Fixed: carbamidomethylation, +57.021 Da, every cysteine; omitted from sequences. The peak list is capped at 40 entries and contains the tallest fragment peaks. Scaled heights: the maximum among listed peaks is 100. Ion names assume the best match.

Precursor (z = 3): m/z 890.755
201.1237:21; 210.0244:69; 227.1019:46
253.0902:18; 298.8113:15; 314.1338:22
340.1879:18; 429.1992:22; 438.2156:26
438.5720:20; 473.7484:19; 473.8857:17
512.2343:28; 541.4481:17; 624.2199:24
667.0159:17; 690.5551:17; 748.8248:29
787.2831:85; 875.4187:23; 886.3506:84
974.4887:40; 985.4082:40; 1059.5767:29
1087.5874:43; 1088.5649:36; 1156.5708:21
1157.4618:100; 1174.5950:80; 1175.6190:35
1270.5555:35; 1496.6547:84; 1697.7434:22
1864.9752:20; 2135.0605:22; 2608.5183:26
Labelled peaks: 624.2199 y(4) | 787.2831 y(5) | 886.3506 y(6) | 985.4082 y(7) | 1157.4618 y(9) | 1270.5555 y(10) | 1496.6547 y(12) | 748.8248 y(12) 2+ | 875.4187 b(8) | 438.2156 b(8) 2+ | 974.4887 b(9) | 1087.5874 b(10) | 1174.5950 b(11) | 1059.5767 a(10) | 201.1237 int(LS) | 227.1019 int(PE) | 314.1338 int(SPE) | 340.1879 int(PEL) | 512.2343 int(PELGD)
Sequences that fit: {"STRESVQSVLSPELGDVVYCCER": "90%"}
Calculated monoisotopic mass: 2669.2425 Da; Explained intensity: 68%; Bonds covered: 10 of 22; Order not shown by the fragments: S1-S8, P12-E13, G15-D16, C20-R23

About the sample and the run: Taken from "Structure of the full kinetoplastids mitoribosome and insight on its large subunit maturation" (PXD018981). Species in the dataset: Leishmania tarentolae and Trypanosoma cruzi cruzi. The protein sample was treated with trypsin for digestion. The peptides were measured on Q Exactive.